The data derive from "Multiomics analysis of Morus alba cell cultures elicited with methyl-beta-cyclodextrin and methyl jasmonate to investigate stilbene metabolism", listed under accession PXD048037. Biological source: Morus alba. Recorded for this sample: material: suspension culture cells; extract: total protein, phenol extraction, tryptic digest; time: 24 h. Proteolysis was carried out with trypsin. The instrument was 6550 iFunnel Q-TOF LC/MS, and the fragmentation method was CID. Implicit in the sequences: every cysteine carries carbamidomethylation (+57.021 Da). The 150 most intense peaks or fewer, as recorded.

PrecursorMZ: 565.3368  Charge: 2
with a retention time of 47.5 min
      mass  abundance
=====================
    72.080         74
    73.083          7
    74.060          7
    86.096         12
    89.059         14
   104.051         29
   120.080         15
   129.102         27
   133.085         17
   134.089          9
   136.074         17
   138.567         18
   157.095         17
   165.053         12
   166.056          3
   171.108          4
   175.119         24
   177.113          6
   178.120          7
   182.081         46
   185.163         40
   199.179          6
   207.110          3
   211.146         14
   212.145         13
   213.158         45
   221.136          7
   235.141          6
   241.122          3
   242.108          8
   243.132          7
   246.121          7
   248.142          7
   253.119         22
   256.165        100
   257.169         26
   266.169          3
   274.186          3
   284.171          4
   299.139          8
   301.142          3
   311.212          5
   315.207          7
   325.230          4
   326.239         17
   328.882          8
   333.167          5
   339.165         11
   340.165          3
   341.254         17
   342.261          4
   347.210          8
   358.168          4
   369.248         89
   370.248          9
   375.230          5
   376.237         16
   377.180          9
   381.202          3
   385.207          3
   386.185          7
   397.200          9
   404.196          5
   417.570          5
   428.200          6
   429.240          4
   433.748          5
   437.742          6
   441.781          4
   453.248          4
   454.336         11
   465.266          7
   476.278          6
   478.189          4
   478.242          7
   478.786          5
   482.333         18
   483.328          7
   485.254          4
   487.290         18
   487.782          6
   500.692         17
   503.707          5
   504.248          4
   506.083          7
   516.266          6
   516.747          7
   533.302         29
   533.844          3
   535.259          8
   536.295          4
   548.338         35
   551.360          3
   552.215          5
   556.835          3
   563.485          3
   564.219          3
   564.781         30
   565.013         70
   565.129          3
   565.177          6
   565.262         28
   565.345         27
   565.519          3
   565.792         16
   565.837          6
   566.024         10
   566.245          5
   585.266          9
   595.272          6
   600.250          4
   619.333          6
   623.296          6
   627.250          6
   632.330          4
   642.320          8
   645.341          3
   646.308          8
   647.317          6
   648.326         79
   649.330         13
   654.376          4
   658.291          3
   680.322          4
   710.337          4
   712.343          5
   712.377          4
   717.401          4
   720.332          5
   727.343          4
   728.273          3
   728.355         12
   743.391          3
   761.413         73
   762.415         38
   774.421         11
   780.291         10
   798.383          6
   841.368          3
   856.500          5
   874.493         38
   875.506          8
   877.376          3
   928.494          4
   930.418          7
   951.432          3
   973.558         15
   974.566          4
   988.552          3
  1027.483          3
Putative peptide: GVVIIDGTTVR [99%]
Chemical formula: C49H88N14O16
Error: +7.8 ppm
Backbone bonds with an ion: 9 of 10
Protein match: EF-hand domain-containing protein (L484_002674, W9RFZ5)
Precursor neutral mass: 1128.659 Da
Fragment matches:
b_3: 256.165
b_4: 369.248
y_6: 648.326
V immonium: 72.080
y_7: 761.413
internal VI: 213.158
internal VI-CO: 185.163
y_7 13C: 762.415
y_8: 874.493
y_5: 533.302
a_2: 129.102
b_3 13C: 257.169
y_1: 175.119
b_5: 482.333
y_9++: 487.290
a_4: 341.254
b_2: 157.095
y_9: 973.558
y_6 13C: 649.330
L/I immonium: 86.096
a_5: 454.336
b_4 13C: 370.248
T immonium: 74.060
V immonium 13C: 73.083
y_4: 476.278
y_5-NH3: 516.266
y_3: 375.230
y_8-H2O: 856.500
y_8-NH3++: 429.240
y_9 13C: 974.566
b_7: 654.376
y_2: 274.186
y_7++: 381.202
y_7-H2O: 743.391